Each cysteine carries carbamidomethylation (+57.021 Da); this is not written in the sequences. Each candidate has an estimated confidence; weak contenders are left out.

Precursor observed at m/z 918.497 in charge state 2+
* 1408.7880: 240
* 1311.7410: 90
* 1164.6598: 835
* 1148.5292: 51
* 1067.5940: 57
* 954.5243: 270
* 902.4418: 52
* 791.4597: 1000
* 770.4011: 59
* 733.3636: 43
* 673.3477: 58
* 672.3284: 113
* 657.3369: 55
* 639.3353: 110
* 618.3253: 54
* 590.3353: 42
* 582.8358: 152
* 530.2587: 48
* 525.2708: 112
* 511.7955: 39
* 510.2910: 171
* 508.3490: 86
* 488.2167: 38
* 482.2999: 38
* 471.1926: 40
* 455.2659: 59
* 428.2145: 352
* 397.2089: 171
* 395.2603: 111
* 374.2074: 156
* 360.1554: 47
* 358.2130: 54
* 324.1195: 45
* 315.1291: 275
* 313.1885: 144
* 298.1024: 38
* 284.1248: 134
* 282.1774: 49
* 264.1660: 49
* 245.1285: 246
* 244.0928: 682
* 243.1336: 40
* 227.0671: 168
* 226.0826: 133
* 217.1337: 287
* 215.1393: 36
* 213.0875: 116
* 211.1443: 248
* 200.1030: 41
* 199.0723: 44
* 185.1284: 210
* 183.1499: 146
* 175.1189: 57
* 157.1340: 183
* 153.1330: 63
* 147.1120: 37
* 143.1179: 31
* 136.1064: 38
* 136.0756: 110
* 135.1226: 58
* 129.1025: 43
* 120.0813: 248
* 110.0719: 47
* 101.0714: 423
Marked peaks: Q immonium = 101.0714, F immonium = 120.0813, y1-H2O+ = 135.1226, Y immonium = 136.0756, y1-NH3+ = 136.1064, y1+ = 153.1330, a2+ = 157.1340, PL-CO internal = 183.1499, b2+ = 185.1284, AQ internal = 200.1030, PL internal = 211.1443, DP internal = 213.0875, EL-CO internal = 215.1393, PF-CO internal = 217.1337, EL internal = 243.1336, QD internal = 244.0928, PF internal = 245.1285, y2-H2O+ = 264.1660, y2+ = 282.1774, PGE internal = 284.1248, b3+ = 313.1885, AQD internal = 315.1291, FPL internal = 358.2130, DPF internal = 360.1554, PLY internal = 374.2074, y3+ = 395.2603, PGEL internal = 397.2089, b4+ = 428.2145, PFPL internal = 455.2659, QDPF internal = 488.2167, y4+ = 508.3490, PGELL internal = 510.2910, b5+ = 525.2708, y10++ = 582.8358, PFPLY internal = 618.3253, PGELLE internal = 639.3353, b6+ = 672.3284, y7+ = 791.4597, y8+ = 954.5243, y9+ = 1067.5940, y10+ = 1164.6598, y11+ = 1311.7410, y12+ = 1408.7880
Rank 1: LAQDPFPLYPGELLEK[Label:13C(6)] [very high]
PTMs: a heavy SILAC label on K16; Formula: C81[13C]6H132N18O25; Backbone bonds with an ion: 12 of 15; Protein's organism: Mus musculus; Observed mass: 1834.979 Da; Order not shown by the fragments: L1-A2, P10-E12

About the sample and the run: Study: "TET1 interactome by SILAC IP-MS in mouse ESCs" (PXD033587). The biological source of the sample is Mus musculus. The study asks whether TET1 has catalytic activity-independent functions at bivalent genes in mouse embryonic stem cells by mapping its protein interactome. FLAG-tagged TET1 immunoprecipitates were compared with empty-vector immunoprecipitates by SILAC, in two label-swapped biological replicates. Sample details: material: embryonic stem cells; silac mix: Tet1 FLAG IP (light) vs empty vector IP (heavy). Peptides were generated by digestion with trypsin. These are HCD spectra acquired on LTQ Orbitrap Velos.